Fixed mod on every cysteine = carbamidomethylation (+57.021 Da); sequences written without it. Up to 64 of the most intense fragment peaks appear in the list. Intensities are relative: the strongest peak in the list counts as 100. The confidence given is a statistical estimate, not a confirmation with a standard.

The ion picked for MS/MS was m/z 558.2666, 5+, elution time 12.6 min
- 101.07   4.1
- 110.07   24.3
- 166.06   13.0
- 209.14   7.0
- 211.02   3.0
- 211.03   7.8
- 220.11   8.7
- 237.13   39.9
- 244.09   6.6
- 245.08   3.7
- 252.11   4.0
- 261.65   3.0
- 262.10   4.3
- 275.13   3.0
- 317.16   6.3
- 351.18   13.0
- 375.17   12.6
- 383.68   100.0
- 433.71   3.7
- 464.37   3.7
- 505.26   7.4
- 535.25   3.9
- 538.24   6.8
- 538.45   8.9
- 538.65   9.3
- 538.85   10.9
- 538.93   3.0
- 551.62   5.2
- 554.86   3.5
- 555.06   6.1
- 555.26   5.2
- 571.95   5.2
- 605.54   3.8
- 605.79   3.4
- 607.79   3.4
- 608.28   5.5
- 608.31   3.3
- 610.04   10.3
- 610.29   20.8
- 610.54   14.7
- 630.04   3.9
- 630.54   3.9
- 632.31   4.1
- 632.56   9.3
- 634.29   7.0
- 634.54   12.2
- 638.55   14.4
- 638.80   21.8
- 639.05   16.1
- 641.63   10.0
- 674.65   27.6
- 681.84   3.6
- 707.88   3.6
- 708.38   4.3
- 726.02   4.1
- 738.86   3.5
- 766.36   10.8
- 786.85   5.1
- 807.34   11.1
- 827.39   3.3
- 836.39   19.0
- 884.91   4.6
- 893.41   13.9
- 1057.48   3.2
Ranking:
* VHNPGHSHVHLPERN(deam)GHDPGRGHQD [90%]
Mods: deamidation on N15 | Theoretical neutral mass: 2786.2883 Da | Mass error: +3.0 ppm | Explained intensity: 53% | Taxon: Homo sapiens | Observed mass: 2786.297 Da
Ions assigned: 262.10 = y2+ +QD | 766.36 = y7+ | 383.68 = y7++ | 538.24 = y10++ +GHD | 786.85 = y14++ | 608.28 = y16+++ +HL | 538.45 = y24^5 | 237.13 = b2+ +VH | 351.18 = b3+ +N | 433.71 = b8++ | 608.31 = b11++ +VHL | 674.65 = b18+++ | 726.02 = b20+++ +PG | 244.09 = y2-H2O+ | 245.08 = y2-NH3+ | 375.17 = y7-NH3++ | 209.14 = a2+ | 554.86 = precursor-NH3^5 | 252.11 = int(HN) | 505.26 = int(PGRGH) | 101.07 = immonium Q | 110.07 = immonium H | 538.65 = y24^5 13C | 538.85 = y24^5 13C2 | 555.06 = precursor-NH3^5 13C | 555.26 = precursor-NH3^5 13C2

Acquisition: The sample under study is from Homo sapiens. Recorded for this sample: strain: U2OS; material: cells; method: Q Exactive HF; fraction: F3. Fragmented using HCD.